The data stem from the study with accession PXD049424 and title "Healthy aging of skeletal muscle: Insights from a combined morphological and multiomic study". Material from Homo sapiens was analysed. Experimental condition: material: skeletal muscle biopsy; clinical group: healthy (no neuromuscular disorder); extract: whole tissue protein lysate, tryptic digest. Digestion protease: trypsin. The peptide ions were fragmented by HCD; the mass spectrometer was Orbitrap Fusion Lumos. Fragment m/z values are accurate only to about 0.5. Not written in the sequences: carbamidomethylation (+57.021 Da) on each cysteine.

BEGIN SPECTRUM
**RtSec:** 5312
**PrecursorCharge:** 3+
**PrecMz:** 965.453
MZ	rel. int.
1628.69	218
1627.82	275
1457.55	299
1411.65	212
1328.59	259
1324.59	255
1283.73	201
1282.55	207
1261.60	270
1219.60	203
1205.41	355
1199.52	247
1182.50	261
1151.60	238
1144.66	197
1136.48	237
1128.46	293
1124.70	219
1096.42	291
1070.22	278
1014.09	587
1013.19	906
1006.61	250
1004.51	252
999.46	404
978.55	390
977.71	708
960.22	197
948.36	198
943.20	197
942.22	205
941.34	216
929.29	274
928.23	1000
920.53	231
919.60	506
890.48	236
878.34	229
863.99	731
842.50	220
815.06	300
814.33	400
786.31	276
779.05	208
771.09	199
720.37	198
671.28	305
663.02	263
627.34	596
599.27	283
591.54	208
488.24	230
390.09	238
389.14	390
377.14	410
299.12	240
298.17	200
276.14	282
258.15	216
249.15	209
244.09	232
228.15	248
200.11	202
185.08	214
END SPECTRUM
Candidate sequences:
- [Gln->pyro-Glu]-QVEQEKSELQAALEEAEASLEHEEGK (90%)
PTMs: cyclisation to pyroglutamate on the N-terminus | Share of listed intensity explained: 32% | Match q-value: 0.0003 | Source protein: Myosin-1 (MYH1, P12882) | Taxon: Homo sapiens | Precursor neutral mass: 2893.337 Da | Order taken from the database: Q1-E5, K6-E8, L9-Q10, S19-E21, H22-K26
Peak annotations: {"299.12": "b5 2+", "599.27": "y5", "627.34": "b11 2+", "663.02": "b12 2+", "720.37": "y13-H2O 2+", "786.31": "y14 2+", "928.23": "y8", "929.29": "y8 iso1", "941.34": "b8", "948.36": "b17 2+", "977.71": "y18 2+", "999.46": "y9", "1128.46": "y10", "1182.50": "b10", "1199.52": "y11", "1324.59": "b12", "1328.59": "y12", "1457.55": "y13"}